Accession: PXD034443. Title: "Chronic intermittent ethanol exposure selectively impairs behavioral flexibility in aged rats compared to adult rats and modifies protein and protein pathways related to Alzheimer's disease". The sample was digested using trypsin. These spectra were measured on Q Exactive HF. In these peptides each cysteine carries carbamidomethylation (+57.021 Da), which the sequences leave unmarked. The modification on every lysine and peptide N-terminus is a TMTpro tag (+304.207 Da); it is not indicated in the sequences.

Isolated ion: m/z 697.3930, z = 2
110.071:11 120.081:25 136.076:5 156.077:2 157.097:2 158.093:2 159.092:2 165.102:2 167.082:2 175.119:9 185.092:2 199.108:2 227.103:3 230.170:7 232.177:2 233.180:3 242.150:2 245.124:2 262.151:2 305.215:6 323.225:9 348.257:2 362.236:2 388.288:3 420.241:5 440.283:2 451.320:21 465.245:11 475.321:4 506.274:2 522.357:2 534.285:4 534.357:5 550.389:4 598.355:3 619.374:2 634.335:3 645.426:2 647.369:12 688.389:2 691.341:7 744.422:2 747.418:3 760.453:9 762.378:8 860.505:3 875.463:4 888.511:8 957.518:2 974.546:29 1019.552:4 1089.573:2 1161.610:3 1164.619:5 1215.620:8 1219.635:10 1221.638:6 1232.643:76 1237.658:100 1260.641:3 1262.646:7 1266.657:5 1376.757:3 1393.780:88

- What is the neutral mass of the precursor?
  Take the m/z, subtract 1.00728, multiply what remains by 2, and you get 1392.771 Da.

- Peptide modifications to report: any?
  No.

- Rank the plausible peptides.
  1) DNLIQMLSR [99%]

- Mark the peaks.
  158.093  y1-NH3
175.119  y1
245.124  y2-NH3
262.151  y2
305.215  cleaved tag
420.241  b1
506.274  y4
534.285  b2
619.374  a3
634.335  y5
647.369  b3
688.389  prec-H2O^2
747.418  y6
760.453  b4
860.505  y7
888.511  b5
957.518  y8-NH3
974.546  y8
1019.552  b6
1393.780  prec

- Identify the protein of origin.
  NLR family member X1 (Nlrx1, Q5FVQ8), residues 346 to 354.

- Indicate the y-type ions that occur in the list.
  y1, y2, y4, y5, y6, y7 and y8.

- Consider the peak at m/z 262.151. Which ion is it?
  For m/z 262.151, the assignment is y2: the last 2 residues (SR), charge 1+.

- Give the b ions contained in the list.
  b1, b2, b3, b4, b5 and b6.